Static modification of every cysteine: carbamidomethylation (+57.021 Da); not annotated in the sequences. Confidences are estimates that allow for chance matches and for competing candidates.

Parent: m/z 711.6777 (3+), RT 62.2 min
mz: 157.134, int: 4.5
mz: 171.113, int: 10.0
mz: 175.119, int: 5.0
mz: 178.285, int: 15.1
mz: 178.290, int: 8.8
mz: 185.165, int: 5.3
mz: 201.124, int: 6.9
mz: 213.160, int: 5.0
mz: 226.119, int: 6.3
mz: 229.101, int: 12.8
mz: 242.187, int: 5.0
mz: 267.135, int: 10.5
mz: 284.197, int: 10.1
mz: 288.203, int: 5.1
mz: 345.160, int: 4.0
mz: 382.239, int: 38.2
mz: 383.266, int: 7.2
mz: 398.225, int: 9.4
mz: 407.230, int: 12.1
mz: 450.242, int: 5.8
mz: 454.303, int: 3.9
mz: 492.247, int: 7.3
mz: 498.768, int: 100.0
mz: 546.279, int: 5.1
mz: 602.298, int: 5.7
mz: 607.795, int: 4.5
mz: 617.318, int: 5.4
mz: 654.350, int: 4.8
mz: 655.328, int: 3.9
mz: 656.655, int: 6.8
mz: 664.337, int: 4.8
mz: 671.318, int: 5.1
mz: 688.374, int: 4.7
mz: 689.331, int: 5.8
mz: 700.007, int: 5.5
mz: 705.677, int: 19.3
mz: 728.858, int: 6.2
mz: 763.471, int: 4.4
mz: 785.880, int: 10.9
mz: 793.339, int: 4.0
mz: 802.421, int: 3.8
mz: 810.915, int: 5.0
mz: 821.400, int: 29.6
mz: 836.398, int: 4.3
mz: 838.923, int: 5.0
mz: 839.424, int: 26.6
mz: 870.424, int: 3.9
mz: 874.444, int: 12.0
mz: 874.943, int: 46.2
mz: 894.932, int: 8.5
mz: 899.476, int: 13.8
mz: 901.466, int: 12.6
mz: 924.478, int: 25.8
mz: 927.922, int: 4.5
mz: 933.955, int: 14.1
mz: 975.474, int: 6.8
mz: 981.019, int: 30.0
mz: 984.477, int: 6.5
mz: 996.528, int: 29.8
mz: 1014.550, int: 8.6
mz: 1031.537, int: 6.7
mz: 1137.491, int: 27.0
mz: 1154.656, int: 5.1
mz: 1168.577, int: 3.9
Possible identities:
- IHYREEITDGLENAPQTF: fair, 75%
- something else: speculative, 25%
Precursor neutral mass: 2132.011 Da
Peaks accounted for:
mz: 157.134, int: 4.5 = ?
mz: 171.113, int: 10.0 = ?
mz: 175.119, int: 5.0 = ?
mz: 178.285, int: 15.1 = ?
mz: 178.290, int: 8.8 = ?
mz: 185.165, int: 5.3 = ?
mz: 201.124, int: 6.9 = ?
mz: 213.160, int: 5.0 = ?
mz: 226.119, int: 6.3 = ?
mz: 229.101, int: 12.8 = ?
mz: 242.187, int: 5.0 = ?
mz: 267.135, int: 10.5 = y2
mz: 284.197, int: 10.1 = ?
mz: 288.203, int: 5.1 = ?
mz: 345.160, int: 4.0 = ?
mz: 382.239, int: 38.2 = ?
mz: 383.266, int: 7.2 = ?
mz: 398.225, int: 9.4 = ?
mz: 407.230, int: 12.1 = ?
mz: 450.242, int: 5.8 = ?
mz: 454.303, int: 3.9 = ?
mz: 492.247, int: 7.3 = y4
mz: 498.768, int: 100.0 = ?
mz: 546.279, int: 5.1 = ?
mz: 602.298, int: 5.7 = ?
mz: 607.795, int: 4.5 = b10++
mz: 617.318, int: 5.4 = ?
mz: 654.350, int: 4.8 = ?
mz: 655.328, int: 3.9 = b11-H2O++
mz: 656.655, int: 6.8 = ?
mz: 664.337, int: 4.8 = b11++
mz: 671.318, int: 5.1 = ?
mz: 688.374, int: 4.7 = ?
mz: 689.331, int: 5.8 = ?
mz: 700.007, int: 5.5 = ?
mz: 705.677, int: 19.3 = prec-H2O+++
mz: 728.858, int: 6.2 = b12++
mz: 763.471, int: 4.4 = ?
mz: 785.880, int: 10.9 = b13++
mz: 793.339, int: 4.0 = ?
mz: 802.421, int: 3.8 = ?
mz: 810.915, int: 5.0 = ?
mz: 821.400, int: 29.6 = b14++
mz: 836.398, int: 4.3 = ?
mz: 838.923, int: 5.0 = ?
mz: 839.424, int: 26.6 = ?
mz: 870.424, int: 3.9 = ?
mz: 874.444, int: 12.0 = ?
mz: 874.943, int: 46.2 = ?
mz: 894.932, int: 8.5 = ?
mz: 899.476, int: 13.8 = ?
mz: 901.466, int: 12.6 = ?
mz: 924.478, int: 25.8 = ?
mz: 927.922, int: 4.5 = ?
mz: 933.955, int: 14.1 = b16++
mz: 975.474, int: 6.8 = b17-H2O++
mz: 981.019, int: 30.0 = ?
mz: 984.477, int: 6.5 = b17++
mz: 996.528, int: 29.8 = ?
mz: 1014.550, int: 8.6 = ?
mz: 1031.537, int: 6.7 = ?
mz: 1137.491, int: 27.0 = ?
mz: 1154.656, int: 5.1 = ?
mz: 1168.577, int: 3.9 = ?

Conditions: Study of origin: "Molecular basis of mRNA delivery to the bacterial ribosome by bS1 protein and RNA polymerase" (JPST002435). Biological source: Escherichia coli. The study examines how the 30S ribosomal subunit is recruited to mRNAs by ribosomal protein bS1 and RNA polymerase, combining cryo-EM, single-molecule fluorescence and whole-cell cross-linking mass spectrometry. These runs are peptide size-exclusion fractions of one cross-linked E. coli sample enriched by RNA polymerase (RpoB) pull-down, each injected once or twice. Sample details: fraction: peptide SEC fraction 9. The proteins were cleaved with trypsin. Fragmentation was carried out by HCD, with Orbitrap Fusion Lumos as the instrument.